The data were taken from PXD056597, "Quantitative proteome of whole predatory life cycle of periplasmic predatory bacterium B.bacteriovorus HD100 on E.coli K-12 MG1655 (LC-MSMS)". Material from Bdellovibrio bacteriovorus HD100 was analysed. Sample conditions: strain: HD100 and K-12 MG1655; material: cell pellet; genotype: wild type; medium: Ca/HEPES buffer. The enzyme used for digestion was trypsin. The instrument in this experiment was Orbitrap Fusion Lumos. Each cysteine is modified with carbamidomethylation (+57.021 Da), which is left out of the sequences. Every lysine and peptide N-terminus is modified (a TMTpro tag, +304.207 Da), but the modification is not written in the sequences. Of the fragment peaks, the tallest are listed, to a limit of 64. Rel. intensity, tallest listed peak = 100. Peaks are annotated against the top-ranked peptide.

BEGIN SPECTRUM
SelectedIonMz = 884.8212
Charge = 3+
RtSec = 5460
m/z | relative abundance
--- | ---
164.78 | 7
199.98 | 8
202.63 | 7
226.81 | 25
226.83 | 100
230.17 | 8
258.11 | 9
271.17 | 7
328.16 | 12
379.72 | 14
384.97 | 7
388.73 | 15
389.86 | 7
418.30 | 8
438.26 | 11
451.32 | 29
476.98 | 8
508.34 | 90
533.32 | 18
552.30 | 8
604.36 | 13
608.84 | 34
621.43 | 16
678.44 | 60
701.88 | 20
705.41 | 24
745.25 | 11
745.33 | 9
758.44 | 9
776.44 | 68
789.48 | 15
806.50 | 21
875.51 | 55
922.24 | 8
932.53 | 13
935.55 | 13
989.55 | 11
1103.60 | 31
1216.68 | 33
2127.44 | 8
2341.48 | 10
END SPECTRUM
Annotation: 451.32: y1 +K, 508.34: y2 +G, 621.43: y3 +L, 678.44: y4 +G, 806.50: y5 +Q, 935.55: y6 +E, 418.30: b1 +L, 533.32: b2 +D, 604.36: b3 +A, 705.41: b4 +T, 776.44: b5 +A, 875.51: b6 +V, 932.53: b7 +G, 989.55: b8 +G, 1103.60: b9 +N, 1216.68: b10 +I, 789.48: y5-NH3, 758.44: b5-H2O, 258.11: EQ internal, 328.16: VGGN internal
Peptide: LDATAVGGNIWDSLEQGLGK
ID confidence: 0.99
PTMs: only the fixed ones
Share of listed intensity explained: 62%
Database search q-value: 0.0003
Protein match: Uncharacterized protein (Bd0739, Q6MPV1)
Residues: 53-72